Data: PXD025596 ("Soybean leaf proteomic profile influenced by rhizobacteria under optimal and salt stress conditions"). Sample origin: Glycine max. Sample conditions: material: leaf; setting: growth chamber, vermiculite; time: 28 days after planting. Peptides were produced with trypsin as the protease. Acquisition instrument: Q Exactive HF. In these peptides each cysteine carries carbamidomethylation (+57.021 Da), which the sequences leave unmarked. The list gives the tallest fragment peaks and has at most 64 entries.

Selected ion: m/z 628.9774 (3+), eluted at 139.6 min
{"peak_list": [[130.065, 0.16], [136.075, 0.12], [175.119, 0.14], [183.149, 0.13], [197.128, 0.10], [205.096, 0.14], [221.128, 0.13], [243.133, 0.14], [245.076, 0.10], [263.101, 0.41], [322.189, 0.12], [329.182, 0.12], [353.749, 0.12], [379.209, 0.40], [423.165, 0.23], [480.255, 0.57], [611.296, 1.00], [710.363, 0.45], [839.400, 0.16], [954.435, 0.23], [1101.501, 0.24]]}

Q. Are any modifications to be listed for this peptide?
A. No modification to report.

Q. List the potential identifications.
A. ENNTLLVFDEVMTGFR
P(correct): 0.99

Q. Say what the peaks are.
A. 175.119 [y1], 322.189 [y2], 379.209 [y3], 480.255 [y4], 611.296 [y5], 710.363 [y6], 839.400 [y7], 954.435 [y8], 1101.501 [y9], 205.096 [int. GF], 245.076 [int. DE], 263.101 [int. FD], 329.182 [int. NTL]

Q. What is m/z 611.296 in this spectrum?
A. m/z 611.296 corresponds to y5, i.e. the last 5 residues (MTGFR), charge 1+.

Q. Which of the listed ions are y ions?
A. y1, y2, y3, y4, y5, y6, y7, y8 and y9.

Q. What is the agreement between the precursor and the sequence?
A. Calculated m/z 628.9769 implies an error of +0.9 ppm.

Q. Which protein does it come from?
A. Glutamate-1-semialdehyde 2,1-aminomutase, chloroplastic (GSA1, P45621), residues 270 to 285 (other genes whose proteins hold it: 2).